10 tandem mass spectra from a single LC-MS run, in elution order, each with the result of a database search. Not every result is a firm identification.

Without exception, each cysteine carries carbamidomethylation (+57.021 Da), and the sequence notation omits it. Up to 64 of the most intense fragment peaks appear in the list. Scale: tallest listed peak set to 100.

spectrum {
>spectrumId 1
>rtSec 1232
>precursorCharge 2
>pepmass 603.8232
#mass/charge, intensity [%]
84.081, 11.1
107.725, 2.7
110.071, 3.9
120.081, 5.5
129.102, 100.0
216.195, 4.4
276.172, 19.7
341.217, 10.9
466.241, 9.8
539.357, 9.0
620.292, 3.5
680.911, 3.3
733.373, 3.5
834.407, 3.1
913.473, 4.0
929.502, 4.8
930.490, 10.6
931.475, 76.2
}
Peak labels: 84.081 -> immonium K-NH3 | 120.081 -> immonium F | 129.102 -> y_1-H2O | 276.172 -> b_2 | 466.241 -> b_8++ | 620.292 -> y_5 | 733.373 -> y_6 | 834.407 -> y_7 | 913.473 -> b_8-H2O | 931.475 -> b_8
Assignment: FKPTLSQ(deam)QQ(deam)K [toss-up] or FKPTLSQQ(deam)Q(deam)K [long shot] or FKPTLSQ(deam)Q(deam)QK [long shot]
Precursor neutral mass: 1205.632 Da

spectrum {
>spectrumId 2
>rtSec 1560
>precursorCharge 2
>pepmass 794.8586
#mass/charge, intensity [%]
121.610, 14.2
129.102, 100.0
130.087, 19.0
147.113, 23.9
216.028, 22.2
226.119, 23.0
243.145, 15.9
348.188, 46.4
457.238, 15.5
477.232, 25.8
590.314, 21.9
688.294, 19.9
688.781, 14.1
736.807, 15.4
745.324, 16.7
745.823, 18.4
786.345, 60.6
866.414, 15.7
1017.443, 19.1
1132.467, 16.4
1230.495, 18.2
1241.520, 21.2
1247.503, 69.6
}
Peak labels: 129.102 -> y_1-H2O | 130.087 -> y_1-NH3 | 147.113 -> y_1 | 243.145 -> y_2-H2O | 348.188 -> y_3 | 457.238 -> b_4 | 477.232 -> y_4 | 590.314 -> y_5 | 688.294 -> y_11++ | 736.807 -> y_12-NH3++ | 745.324 -> y_12++ | 745.823 -> y_12++ iso1 | 786.345 -> precursor-NH3++ | 866.414 -> y_7 | 1017.443 -> y_8 | 1132.467 -> y_9 | 1230.495 -> y_10-NH3 | 1241.520 -> b_10 | 1247.503 -> y_10
Assignment: VNKDDEEFIESNK and a sodium ion in place of a proton (+21.982 Da), position not fixed by the fragments [very likely]
Organism: Homo sapiens | Precursor neutral mass: 1587.703 Da

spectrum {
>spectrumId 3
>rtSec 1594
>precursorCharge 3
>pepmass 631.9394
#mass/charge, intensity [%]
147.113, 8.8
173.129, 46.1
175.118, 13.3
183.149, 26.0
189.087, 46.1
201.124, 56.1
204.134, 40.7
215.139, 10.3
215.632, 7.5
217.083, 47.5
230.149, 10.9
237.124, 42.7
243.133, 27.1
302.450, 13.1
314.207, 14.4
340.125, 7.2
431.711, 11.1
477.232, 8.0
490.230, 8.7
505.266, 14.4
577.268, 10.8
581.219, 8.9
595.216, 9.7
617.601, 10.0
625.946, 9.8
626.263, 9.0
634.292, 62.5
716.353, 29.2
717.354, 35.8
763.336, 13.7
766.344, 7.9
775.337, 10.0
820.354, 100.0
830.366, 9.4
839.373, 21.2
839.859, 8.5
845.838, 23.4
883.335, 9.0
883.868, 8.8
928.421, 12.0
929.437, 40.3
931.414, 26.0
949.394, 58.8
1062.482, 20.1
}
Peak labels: 147.113 -> y_1 | 189.087 -> a_2 | 204.134 -> y_2 | 217.083 -> b_2 | 505.266 -> y_5 | 595.216 -> b_10++ | 625.946 -> precursor-H2O+++ | 626.263 -> precursor-NH3+++ | 830.366 -> y_15-H2O++ | 839.373 -> y_15++ | 845.838 -> b_15++
Assignment: SEETKENEGFTVTAEGK + a calcium ion in place of two protons (+37.947 Da) (site open) [toss-up]
Precursor neutral mass: 1892.796 Da

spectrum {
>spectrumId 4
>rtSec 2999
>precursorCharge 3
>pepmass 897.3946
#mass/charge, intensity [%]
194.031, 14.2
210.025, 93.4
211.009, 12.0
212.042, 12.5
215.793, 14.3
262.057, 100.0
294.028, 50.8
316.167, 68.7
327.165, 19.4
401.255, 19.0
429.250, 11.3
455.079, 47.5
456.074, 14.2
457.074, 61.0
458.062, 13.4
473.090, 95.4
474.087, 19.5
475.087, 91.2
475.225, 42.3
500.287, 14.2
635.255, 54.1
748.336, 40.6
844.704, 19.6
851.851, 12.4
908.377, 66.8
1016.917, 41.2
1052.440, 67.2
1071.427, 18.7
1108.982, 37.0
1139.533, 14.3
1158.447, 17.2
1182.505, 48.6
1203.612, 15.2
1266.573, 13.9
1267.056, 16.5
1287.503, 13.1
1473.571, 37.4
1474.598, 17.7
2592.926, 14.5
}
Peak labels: 316.167 -> internal PAF | 327.165 -> b_4 | 429.250 -> internal PAFL | 475.225 -> y_4 | 500.287 -> internal PAFLA | 635.255 -> y_5 | 748.336 -> y_6 | 844.704 -> y_22+++ | 851.851 -> y_14++ | 908.377 -> y_7 | 1016.917 -> y_17++ | 1052.440 -> y_18++ | 1071.427 -> y_8 | 1108.982 -> y_19++ | 1158.447 -> y_9 | 1182.505 -> y_20++ | 1266.573 -> y_22++ | 1287.503 -> y_10 | 1473.571 -> y_12
Assignment: ASPAFLASQN(deam)TKGEESYCICGNER [toss-up] or ASPAFLASQ(deam)NTKGEESYCICGNER [toss-up]
Organism: Homo sapiens | Precursor neutral mass: 2689.162 Da

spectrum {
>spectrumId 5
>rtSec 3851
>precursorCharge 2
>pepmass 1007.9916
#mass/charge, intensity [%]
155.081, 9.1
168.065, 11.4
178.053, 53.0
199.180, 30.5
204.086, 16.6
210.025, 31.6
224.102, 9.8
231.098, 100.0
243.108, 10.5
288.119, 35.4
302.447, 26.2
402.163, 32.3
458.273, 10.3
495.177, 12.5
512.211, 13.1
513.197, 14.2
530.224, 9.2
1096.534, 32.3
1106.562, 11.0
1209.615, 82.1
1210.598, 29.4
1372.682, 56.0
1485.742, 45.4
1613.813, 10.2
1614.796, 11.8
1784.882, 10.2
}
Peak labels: 155.081 -> internal GP | 199.180 -> a_2 | 231.098 -> y_2 | 243.108 -> internal QN | 288.119 -> y_3 | 402.163 -> y_4 | 512.211 -> y_5-H2O | 513.197 -> y_5-NH3 | 530.224 -> y_5 | 1096.534 -> b_10 | 1209.615 -> b_11 | 1372.682 -> b_12 | 1485.742 -> b_13 | 1613.813 -> b_14 | 1784.882 -> b_16
Assignment: LISVDTEHSNIYLQNGPD [very likely]
Calculated mass: 2013.9643 Da | Explained intensity: 69% | Organism: Homo sapiens | Precursor neutral mass: 2013.969 Da

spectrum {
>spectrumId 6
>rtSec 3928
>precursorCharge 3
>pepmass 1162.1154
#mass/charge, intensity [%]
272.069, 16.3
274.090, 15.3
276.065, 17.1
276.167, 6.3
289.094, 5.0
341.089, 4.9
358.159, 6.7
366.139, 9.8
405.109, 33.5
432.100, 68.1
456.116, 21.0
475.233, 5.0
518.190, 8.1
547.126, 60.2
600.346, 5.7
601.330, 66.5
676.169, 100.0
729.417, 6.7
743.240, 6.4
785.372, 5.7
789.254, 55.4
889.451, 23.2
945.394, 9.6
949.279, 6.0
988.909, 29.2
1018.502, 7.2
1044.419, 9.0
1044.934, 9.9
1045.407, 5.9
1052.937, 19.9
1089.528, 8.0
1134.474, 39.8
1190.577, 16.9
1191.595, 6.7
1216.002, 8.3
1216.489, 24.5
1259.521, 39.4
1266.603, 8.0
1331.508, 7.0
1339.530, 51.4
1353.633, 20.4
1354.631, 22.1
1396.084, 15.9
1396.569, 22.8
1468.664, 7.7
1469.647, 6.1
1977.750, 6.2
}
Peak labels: 272.069 -> b_2-NH3 | 276.065 -> internal CD | 276.167 -> y_2 | 289.094 -> b_2 | 358.159 -> internal DEL | 405.109 -> internal CDE | 432.100 -> b_3-NH3 | 518.190 -> internal CDEL | 547.126 -> b_4-NH3 | 601.330 -> y_5 | 676.169 -> b_5-NH3 | 729.417 -> y_6 | 785.372 -> y_13++ | 789.254 -> b_6-NH3 | 889.451 -> y_7 | 945.394 -> y_15++ | 949.279 -> b_7-NH3 | 988.909 -> y_16++ | 1018.502 -> y_8 | 1044.419 -> y_17-NH3++ | 1052.937 -> y_17++ | 1089.528 -> y_9 | 1134.474 -> y_18++ | 1190.577 -> y_10 | 1216.002 -> y_19++ | 1259.521 -> y_20++ | 1339.530 -> y_21++ | 1353.633 -> y_11 | 1354.631 -> y_11 iso1 | 1396.084 -> y_22++ | 1468.664 -> y_12
Assignment: CQCDELCSYYQSCCTDYTAECKPQ(deam)VTR as its M+1 isotope [likely] or Q(deam)CCDELCSYYQSCCTDYTAECKPQ(deam)VTR [long shot]
Precursor neutral mass: 3483.324 Da (M+1 peak)

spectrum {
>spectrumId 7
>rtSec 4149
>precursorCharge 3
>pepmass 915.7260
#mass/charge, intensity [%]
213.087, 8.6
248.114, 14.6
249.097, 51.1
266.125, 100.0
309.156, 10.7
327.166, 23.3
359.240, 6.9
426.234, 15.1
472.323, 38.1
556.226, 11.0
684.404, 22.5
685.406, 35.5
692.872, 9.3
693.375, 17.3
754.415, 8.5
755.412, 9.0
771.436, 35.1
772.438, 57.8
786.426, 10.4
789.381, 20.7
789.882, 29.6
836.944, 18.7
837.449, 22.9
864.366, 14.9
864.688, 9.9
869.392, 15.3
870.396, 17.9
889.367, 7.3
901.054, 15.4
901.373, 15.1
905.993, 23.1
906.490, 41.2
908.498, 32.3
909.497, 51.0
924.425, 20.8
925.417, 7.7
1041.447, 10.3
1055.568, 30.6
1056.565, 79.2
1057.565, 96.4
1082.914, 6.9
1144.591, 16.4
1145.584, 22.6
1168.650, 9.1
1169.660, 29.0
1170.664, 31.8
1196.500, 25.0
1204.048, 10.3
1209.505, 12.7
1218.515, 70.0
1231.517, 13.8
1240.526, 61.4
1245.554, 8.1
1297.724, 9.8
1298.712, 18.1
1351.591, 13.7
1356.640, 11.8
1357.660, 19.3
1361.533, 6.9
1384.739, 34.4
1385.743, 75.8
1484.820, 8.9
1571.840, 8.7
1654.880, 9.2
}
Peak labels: no assignments
Assignment: unknown
Precursor neutral mass: 2744.156 Da

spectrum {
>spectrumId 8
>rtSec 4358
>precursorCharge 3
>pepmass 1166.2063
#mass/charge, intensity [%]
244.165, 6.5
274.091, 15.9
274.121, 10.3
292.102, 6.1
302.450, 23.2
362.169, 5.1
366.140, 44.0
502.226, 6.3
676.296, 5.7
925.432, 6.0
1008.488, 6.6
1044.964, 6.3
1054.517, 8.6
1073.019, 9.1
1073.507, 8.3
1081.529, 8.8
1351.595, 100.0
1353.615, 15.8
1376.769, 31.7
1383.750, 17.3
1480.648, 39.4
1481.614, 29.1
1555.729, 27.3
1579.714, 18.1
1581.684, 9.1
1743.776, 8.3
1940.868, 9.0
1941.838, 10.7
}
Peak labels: 274.121 -> b_2 | 362.169 -> internal PTY | 502.226 -> internal PQEF | 676.296 -> y_11++ | 1008.488 -> b_17++ | 1054.517 -> b_9 | 1073.019 -> b_18++ | 1351.595 -> y_11 | 1480.648 -> y_12 | 1555.729 -> b_13 | 1579.714 -> y_13 | 1940.868 -> y_16
Assignment: LCMAALKHQ(deam)PQEFPTYVEPTNDEICEAFR as its M+1 isotope [toss-up]
Precursor neutral mass: 3495.597 Da (M+1 peak)

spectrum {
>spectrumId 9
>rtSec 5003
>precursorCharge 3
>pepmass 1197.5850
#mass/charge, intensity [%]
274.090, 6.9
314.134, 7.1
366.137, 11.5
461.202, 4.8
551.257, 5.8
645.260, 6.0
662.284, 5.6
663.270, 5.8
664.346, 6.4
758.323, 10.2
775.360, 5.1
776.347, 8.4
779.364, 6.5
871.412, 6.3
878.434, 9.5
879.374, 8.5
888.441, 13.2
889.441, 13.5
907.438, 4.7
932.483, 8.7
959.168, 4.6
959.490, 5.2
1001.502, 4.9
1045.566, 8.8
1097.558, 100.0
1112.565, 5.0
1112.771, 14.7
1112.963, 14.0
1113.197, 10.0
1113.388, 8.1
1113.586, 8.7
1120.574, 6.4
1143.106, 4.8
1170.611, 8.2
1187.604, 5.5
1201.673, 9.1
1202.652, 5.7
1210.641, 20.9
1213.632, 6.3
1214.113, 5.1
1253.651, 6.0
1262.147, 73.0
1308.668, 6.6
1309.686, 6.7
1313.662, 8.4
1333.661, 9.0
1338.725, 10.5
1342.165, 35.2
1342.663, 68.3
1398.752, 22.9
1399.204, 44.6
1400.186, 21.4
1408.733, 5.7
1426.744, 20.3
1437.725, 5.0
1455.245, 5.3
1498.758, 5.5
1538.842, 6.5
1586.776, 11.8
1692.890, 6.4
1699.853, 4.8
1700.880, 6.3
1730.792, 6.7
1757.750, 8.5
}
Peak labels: 314.134 -> b_3-H2O | 461.202 -> b_4-H2O | 776.347 -> b_7-H2O | 907.438 -> b_8 | 1097.558 -> y_10 | 1210.641 -> y_11 | 1213.632 -> y_23++ | 1262.147 -> y_24++ | 1333.661 -> y_25-NH3++ | 1338.725 -> y_12 | 1342.165 -> y_25++ | 1342.663 -> y_25++ iso1 | 1455.245 -> y_27++ | 1498.758 -> y_28++ | 1538.842 -> y_14
Assignment: ETTFN(deam)SLLCPSGGEVSEELSLKLPPNVVEESAR as its M+1 isotope [very likely]
Calculated mass: 3588.7505 Da | Explained intensity: 45% | Organism: Homo sapiens | Precursor neutral mass: 3589.733 Da (M+1 peak)

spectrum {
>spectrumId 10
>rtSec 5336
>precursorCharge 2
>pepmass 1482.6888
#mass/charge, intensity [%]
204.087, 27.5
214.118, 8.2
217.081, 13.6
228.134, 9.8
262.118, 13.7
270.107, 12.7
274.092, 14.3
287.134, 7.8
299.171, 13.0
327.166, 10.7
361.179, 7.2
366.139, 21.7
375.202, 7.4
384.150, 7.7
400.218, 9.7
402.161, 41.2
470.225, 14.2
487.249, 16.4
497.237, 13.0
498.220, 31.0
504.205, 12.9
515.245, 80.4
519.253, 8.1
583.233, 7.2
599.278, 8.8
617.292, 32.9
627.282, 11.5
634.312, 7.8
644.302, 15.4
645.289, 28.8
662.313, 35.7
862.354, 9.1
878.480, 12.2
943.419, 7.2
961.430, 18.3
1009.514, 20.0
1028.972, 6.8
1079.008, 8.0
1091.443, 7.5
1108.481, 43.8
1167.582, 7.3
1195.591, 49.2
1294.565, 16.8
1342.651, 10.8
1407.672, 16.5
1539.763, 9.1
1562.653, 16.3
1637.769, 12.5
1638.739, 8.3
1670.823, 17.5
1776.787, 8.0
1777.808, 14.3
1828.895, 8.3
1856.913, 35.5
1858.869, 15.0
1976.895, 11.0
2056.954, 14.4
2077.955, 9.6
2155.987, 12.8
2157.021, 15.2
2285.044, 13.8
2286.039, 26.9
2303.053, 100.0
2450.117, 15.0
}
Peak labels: 214.118 -> internal NV | 217.081 -> b_2 | 228.134 -> internal NL | 262.118 -> internal FN | 270.107 -> b_3-H2O | 287.134 -> internal TAN | 299.171 -> internal ANL | 327.166 -> internal PQT | 361.179 -> y_3 | 375.202 -> internal NLF | 384.150 -> b_4-H2O | 400.218 -> internal TANL | 402.161 -> b_4 | 487.249 -> a_5 | 497.237 -> b_5-H2O | 498.220 -> b_5-NH3 | 515.245 -> b_5 | 644.302 -> b_6-H2O | 645.289 -> b_6-NH3 | 662.313 -> b_6 | 1091.443 -> y_10-NH3 | 1108.481 -> y_10 | 1294.565 -> y_11 | 1539.763 -> b_14 | 1562.653 -> y_13 | 1670.823 -> b_15 | 1776.787 -> y_15 | 1828.895 -> a_16 | 1856.913 -> b_16 | 1976.895 -> y_17 | 2077.955 -> y_18 | 2285.044 -> y_20-H2O | 2286.039 -> y_20-NH3 | 2303.053 -> y_20 | 2450.117 -> y_21
Assignment: DTANLFPQTSLTLHMWPDTEGTFNVE [very likely]
Calculated mass: 2963.3647 Da | Explained intensity: 63% | Organism: Homo sapiens | Precursor neutral mass: 2963.363 Da

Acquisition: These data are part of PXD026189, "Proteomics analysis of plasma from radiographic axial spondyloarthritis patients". The sample was prepared from Homo sapiens. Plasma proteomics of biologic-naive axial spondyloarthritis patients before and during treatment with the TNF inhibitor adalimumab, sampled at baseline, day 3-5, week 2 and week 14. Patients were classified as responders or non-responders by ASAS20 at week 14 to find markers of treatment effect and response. Conditions of this sample: material: depleted plasma; treatment: adalimumab; clinical group: axial spondyloarthritis, responder. The proteins had been digested by trypsin. The mass spectrometer used for acquisition was Q Exactive HF.